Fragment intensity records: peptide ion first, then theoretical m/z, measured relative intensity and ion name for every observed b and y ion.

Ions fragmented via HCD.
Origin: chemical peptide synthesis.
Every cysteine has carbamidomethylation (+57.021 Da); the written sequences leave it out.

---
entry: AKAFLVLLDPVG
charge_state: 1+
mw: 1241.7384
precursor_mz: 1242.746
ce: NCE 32
moz: [200.139, 271.176, 272.160, 387.187, 418.245, 531.329, 630.397, 743.481, 856.565, 971.592, 1167.714]
rel_int: [11, 3, 20, 7, 17, 48, 88, 96, 60, 100, 6]
label: ["b2", "b3", "y3", "y4", "b4", "b5", "b6", "b7", "b8", "b9", "b11"]

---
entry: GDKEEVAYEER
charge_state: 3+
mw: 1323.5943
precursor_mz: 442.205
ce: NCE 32
moz: [173.056, 175.119, 280.122, 298.637, 301.151, 304.162, 334.156, 430.193, 433.204, 559.236, 576.780, 596.267, 658.304, 667.305, 729.341, 766.373, 1024.458]
rel_int: [3, 31, 2, 10, 8, 55, 1, 14, 73, 43, 1, 100, 24, 54, 8, 1, 1]
label: ["b2", "y1", "b5^2", "y4^2", "b3", "y2", "y5^2", "b4", "y3", "b5", "y9^2", "y4", "b6", "y5", "b7", "y6", "y8"]

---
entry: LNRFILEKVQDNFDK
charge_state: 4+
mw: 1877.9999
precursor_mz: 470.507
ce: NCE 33
moz: [147.113, 192.621, 228.134, 262.140, 266.156, 384.235, 409.208, 497.254, 523.251, 531.304, 551.298, 561.775, 589.313, 618.317, 638.278, 644.388, 766.337, 865.405, 886.515, 993.500]
rel_int: [100, 5, 11, 29, 14, 36, 18, 47, 30, 73, 7, 25, 83, 47, 35, 59, 54, 55, 11, 16]
label: ["y1", "b3^2", "b2", "y2", "b4^2", "b3", "y3", "y8^2", "y4", "b4", "y13^3", "y9^2", "y14^3", "y10^2", "y5", "b5", "y6", "y7", "b7", "y8"]

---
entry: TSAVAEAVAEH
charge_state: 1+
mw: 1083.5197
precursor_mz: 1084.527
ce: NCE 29
moz: [156.077, 189.087, 260.124, 285.119, 356.156, 359.193, 430.230, 455.225, 526.262, 559.272, 630.309, 655.305, 726.342, 729.378, 800.415, 825.410, 896.447, 929.457, 983.479]
rel_int: [49, 1, 13, 21, 88, 23, 28, 60, 55, 40, 100, 25, 31, 54, 39, 8, 7, 22, 2]
label: ["y1", "b2", "b3", "y2", "y3", "b4", "b5", "y4", "y5", "b6", "b7", "y6", "y7", "b8", "b9", "y8", "y9", "b10", "y10"]

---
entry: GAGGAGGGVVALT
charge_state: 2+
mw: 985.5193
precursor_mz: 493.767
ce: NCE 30
moz: [120.066, 129.066, 186.087, 233.150, 243.109, 304.187, 314.146, 371.167, 485.210, 584.279, 683.347, 754.384, 867.468]
rel_int: [100, 16, 13, 34, 14, 2, 15, 3, 3, 28, 42, 55, 6]
label: ["y1", "b2", "b3", "y2", "b4", "y3", "b5", "b6", "b8", "b9", "b10", "b11", "b12"]

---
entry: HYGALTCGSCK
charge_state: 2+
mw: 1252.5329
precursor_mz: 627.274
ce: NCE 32
moz: [147.113, 301.130, 307.143, 358.151, 394.175, 429.188, 451.197, 542.272, 611.228, 712.275, 803.350, 825.359, 896.396, 947.404, 953.418, 1116.481]
rel_int: [26, 83, 20, 11, 7, 15, 11, 7, 20, 23, 10, 16, 14, 34, 100, 57]
label: ["y1", "b2", "y2", "b3", "y3", "b4", "y4", "b5", "y5", "y6", "b7", "y7", "y8", "b9", "y9", "y10"]

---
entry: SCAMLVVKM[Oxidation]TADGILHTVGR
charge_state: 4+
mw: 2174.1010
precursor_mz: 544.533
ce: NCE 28
moz: [175.119, 228.138, 248.070, 285.161, 319.107, 341.703, 426.756, 432.257, 472.254, 505.277, 519.788, 538.299, 563.232, 569.315, 570.312, 575.994, 619.674, 643.353, 643.830, 682.399, 707.877, 757.411, 863.488]
rel_int: [4, 2, 33, 9, 12, 2, 10, 9, 5, 9, 4, 24, 4, 22, 14, 24, 27, 100, 11, 16, 16, 11, 9]
label: ["y1", "y6^3", "b2", "y5^2", "b3", "y6^2", "y8^2", "y4", "y13^3", "y14^3", "y10^2", "y15^3", "b5", "y5", "y11^2", "y16^3", "y17^3", "y18^3", "y12^2", "y6", "y13^2", "y14^2", "y16^2"]

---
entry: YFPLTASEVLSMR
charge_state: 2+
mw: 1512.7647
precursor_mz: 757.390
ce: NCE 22
moz: [175.119, 306.159, 311.139, 393.191, 408.192, 506.276, 521.276, 602.324, 605.344, 622.324, 675.858, 693.361, 734.387, 780.393, 821.419, 892.456, 909.435, 993.503, 1008.504, 1106.587, 1121.588, 1203.640]
rel_int: [1, 1, 8, 3, 1, 2, 1, 100, 1, 2, 3, 2, 1, 1, 5, 5, 1, 7, 1, 1, 1, 16]
label: ["y1", "y2", "b2", "y3", "b3", "y4", "b4", "y11^2", "y5", "b5", "y12^2", "b6", "y6", "b7", "y7", "y8", "b8", "y9", "b9", "y10", "b10", "y11"]

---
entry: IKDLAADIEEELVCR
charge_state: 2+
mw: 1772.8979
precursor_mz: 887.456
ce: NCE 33
moz: [175.119, 242.186, 335.150, 357.213, 434.218, 470.297, 541.334, 547.302, 612.372, 614.309, 676.345, 727.398, 805.387, 934.430, 1047.514, 1162.541, 1233.578, 1304.615, 1417.699, 1532.726]
rel_int: [68, 67, 37, 100, 27, 17, 29, 35, 20, 10, 34, 26, 35, 69, 45, 59, 90, 61, 15, 30]
label: ["y1", "b2", "y2", "b3", "y3", "b4", "b5", "y4", "b6", "b11^2", "y5", "b7", "y6", "y7", "y8", "y9", "y10", "y11", "y12", "y13"]